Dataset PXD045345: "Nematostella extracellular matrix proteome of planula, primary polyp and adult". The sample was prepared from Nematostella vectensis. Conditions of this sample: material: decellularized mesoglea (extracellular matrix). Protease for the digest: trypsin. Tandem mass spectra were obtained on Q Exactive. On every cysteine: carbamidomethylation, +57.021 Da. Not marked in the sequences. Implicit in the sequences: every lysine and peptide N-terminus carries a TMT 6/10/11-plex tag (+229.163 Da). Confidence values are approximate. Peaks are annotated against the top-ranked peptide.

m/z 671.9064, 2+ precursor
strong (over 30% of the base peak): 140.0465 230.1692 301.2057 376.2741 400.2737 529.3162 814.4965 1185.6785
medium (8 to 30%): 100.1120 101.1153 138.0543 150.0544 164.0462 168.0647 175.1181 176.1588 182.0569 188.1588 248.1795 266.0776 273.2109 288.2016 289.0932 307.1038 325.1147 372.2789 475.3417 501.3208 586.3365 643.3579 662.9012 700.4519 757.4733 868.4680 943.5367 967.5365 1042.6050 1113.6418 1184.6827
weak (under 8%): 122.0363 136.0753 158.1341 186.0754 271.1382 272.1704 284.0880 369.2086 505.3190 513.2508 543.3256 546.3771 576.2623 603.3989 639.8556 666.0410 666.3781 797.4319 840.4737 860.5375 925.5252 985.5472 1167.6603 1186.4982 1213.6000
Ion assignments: {"376.2741": "y1", "475.3417": "y2", "546.3771": "y3", "603.3989": "y4", "700.4519": "y5", "757.4733": "y6", "814.4965": "y7", "943.5367": "y8", "1042.6050": "y9", "301.2057": "b1", "400.2737": "b2", "529.3162": "b3", "586.3365": "b4", "643.3579": "b5", "797.4319": "b7", "868.4680": "b8", "967.5365": "b9", "925.5252": "y8-H2O", "273.2109": "a1", "372.2789": "a2", "501.3208": "a3", "840.4737": "a8", "662.9012": "precursor-H2O²⁺", "230.1692": "cleaved tag"}
Candidate: AVEGGPGAVK
Certainty: 0.99
PTMs: only the fixed ones
Chemical formula: C54[13C]8H105N13[15N]2O17
Monoisotopic mass: 1341.8022 Da
Precursor error: -2.9 ppm
Intensity explained: 52%
Bond coverage: 9 of 9
Order not fixed by the main ion series: none